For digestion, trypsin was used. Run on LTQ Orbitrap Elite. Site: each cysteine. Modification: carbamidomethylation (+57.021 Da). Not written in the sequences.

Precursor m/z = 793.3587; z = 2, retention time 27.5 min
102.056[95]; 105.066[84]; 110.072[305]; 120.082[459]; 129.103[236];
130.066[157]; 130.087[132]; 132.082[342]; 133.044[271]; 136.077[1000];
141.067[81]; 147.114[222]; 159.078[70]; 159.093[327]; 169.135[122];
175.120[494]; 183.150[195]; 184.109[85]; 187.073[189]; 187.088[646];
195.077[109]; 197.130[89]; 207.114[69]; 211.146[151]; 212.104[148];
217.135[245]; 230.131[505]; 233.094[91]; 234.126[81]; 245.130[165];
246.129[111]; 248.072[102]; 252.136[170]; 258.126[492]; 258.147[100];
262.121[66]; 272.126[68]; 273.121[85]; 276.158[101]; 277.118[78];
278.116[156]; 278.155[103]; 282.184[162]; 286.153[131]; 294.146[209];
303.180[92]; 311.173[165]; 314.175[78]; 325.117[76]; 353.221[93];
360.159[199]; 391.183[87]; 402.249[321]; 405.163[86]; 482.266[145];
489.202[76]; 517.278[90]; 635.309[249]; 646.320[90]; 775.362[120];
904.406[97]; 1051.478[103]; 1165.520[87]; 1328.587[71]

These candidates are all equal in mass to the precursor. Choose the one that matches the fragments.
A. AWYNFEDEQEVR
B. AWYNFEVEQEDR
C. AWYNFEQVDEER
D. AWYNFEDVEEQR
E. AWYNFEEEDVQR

E, AWYNFEEEDVQR.

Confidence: 0.99
What each peak is:
175.120	y1
303.180	y2
402.249	y3
517.278	y4
646.320	y5
775.362	y6
904.406	y7
1051.478	y8
1165.520	y9
1328.587	y10
258.126	b2
286.153	y2-17
230.131	a2
102.056	imm. E
120.082	imm. F
136.077	imm. Y
159.093	imm. W